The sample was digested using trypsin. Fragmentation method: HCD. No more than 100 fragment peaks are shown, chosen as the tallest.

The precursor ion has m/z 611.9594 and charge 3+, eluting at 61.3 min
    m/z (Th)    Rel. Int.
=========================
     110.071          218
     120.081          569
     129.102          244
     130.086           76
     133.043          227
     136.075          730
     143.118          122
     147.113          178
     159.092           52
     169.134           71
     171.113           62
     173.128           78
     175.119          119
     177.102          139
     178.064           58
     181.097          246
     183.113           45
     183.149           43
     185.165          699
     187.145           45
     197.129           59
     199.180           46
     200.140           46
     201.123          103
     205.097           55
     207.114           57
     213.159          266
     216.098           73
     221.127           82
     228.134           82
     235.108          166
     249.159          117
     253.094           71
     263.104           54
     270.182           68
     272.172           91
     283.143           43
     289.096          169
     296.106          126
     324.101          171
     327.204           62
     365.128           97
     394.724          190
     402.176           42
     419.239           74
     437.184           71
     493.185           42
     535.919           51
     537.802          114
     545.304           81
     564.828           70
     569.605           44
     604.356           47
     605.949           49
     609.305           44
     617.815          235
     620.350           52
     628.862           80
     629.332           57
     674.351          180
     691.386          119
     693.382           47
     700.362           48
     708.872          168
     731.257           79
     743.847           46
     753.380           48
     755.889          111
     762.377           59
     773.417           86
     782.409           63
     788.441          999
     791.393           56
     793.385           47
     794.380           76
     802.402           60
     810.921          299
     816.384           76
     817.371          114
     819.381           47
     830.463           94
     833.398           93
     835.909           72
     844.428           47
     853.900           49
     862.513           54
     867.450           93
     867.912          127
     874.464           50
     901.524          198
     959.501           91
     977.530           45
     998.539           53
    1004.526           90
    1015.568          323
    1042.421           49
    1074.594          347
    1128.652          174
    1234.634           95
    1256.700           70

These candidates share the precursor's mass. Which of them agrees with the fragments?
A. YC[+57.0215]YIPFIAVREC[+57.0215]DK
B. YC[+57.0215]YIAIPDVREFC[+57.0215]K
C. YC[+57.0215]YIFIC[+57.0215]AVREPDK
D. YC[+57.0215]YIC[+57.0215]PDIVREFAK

(D)
Ion types: b and y; matched: 7 for A, 7 for B, 7 for C and 11 for D.

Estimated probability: 99%
Fragment ions: [(120.081, "Imm-F"), (129.102, "y1-H2O"), (130.086, "y1-NH3"), (133.043, "Imm-C(cam)"), (136.075, "Imm-Y"), (147.113, "y1"), (183.113, "y3(2+)"), (200.140, "y2-H2O"), (201.123, "y2-NH3"), (296.106, "a2"), (324.101, "b2"), (437.184, "int C[+57.0215]YI"), (537.802, "y9(2+)"), (609.305, "y10-NH3(2+)"), (617.815, "y10(2+)"), (674.351, "y11(2+)"), (755.889, "y12(2+)"), (835.909, "y13(2+)"), (862.513, "y7"), (1074.594, "y9"), (1234.634, "y10")]
Another precursor seems to contribute: VLGFC[+57.0215]QLNLPSGKFPR, charge 3, m/z 611.66; its peaks: y1 175.119, b2 213.159, b3 270.182, y2 272.172, y3 419.239, y5 604.356, y6 691.386, y7 788.441, y8 901.524, y9 1015.568, y10 1128.652